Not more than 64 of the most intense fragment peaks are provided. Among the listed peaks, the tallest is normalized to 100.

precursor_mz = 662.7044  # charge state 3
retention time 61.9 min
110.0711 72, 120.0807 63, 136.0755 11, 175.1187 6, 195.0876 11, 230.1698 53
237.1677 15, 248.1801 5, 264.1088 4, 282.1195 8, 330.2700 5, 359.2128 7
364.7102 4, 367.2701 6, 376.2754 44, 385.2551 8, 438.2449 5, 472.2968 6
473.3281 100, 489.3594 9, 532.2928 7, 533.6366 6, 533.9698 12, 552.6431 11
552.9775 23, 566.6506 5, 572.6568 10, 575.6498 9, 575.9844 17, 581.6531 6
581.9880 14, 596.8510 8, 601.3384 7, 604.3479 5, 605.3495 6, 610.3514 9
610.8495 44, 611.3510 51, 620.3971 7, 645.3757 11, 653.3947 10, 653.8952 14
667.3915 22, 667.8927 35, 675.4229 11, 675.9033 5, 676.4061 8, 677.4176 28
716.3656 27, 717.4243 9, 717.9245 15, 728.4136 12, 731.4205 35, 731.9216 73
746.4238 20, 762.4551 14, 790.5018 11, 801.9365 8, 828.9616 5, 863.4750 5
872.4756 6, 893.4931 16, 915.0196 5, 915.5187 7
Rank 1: [TMT6plex]-NSTLTFVTMSGELK[TMT6plex], almost certain
Modified residues: a TMT 6/10/11-plex tag on the N-terminus and a TMT 6/10/11-plex tag on K14
Molecular formula: C82[13C]8H150N18[15N]2O27S
Calculated mass: 1985.0909 Da
Bond coverage: 8 of 13
Observed mass: 1985.091 Da
Order not fixed by the main ion series: N1-T3, V7-M9, G11-E12
Marked peaks:
ion	m/z
Imm-F	120.0807
cleaved tag	230.1698
y(1)	376.2754
b(5)	746.4238
b(6)	893.4931
y(5)	762.4551
b(5)-H2O	728.4136
y(4)	675.4229
b(4)	645.3757
y(2)	489.3594
b(3)	532.2928
y(6)-H2O 2+	438.2449
Probably mixed in: [TMT6plex]-ELEDFK[TMT6plex]LQHGSILGFPK[TMT6plex], 4+, precursor 662.14. Ions: b(2) 472.2968, y(2) 473.3281, b(3) 601.3384, y(3) 620.3971, y(4) 677.4176, b(4) 716.3656, y(5) 790.5018

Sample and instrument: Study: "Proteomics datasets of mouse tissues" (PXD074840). Taxon: Mus musculus. Experimental condition: strain: C57BL/6N; sex: male and female mixed in TMT set. Proteins were digested with trypsin. Precursors were fragmented using HCD; instrument: Orbitrap Exploris 240.